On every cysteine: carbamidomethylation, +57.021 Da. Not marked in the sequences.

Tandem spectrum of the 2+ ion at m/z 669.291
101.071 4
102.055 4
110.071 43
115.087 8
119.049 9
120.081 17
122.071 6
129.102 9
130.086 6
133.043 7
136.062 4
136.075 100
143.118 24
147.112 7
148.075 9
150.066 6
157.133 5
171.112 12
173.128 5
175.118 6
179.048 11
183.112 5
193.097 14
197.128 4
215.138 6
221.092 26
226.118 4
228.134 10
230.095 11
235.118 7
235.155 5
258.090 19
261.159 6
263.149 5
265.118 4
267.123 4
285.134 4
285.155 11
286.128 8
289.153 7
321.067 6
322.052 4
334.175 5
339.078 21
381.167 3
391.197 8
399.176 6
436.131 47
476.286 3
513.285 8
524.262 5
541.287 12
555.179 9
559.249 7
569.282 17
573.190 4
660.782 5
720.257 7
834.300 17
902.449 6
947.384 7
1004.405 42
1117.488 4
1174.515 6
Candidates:
1) YGIGLNFHPCC [confident, 99%]
Mods: only the fixed ones | Calculated mass: 1336.5693 Da | Cleavages seen: 10 of 10 | Species: Brugia malayi | Precursor neutral mass: 1336.567 Da | Order not shown by the fragments: none
Peak annotations:
y1 179.048
y2 339.078
y3 436.131
y4 573.190
y5 720.257
y6 834.300
y7 947.384
y8 1004.405
y9 1117.488
y9++ 559.249
y10 1174.515
b2 221.092
b3 334.175
b4 391.197
b8 902.449
y2-H2O 321.067
y4-H2O 555.179
a2 193.097
p-NH3++ 660.782
internal-GI-CO 143.118
internal-GI 171.112
internal-LN 228.134
internal-PC-CO 230.095
internal-HP 235.118
internal-PC 258.090
internal-FH 285.134
internal-GLN 285.155
internal-NFH 399.176
immonium H 110.071
immonium F 120.081
immonium C(cam) 133.043
immonium Y 136.075

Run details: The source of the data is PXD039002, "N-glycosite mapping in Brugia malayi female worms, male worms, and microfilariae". Sample source (organism): Brugia malayi. Sample conditions: material: microfilariae; time: microfilariae; treatment: PNGase F deglycosylation in 18O water; extract: total tryptic peptides (no enrichment). The protease used was trypsin. Recorded with HCD fragmentation (instrument: Q Exactive).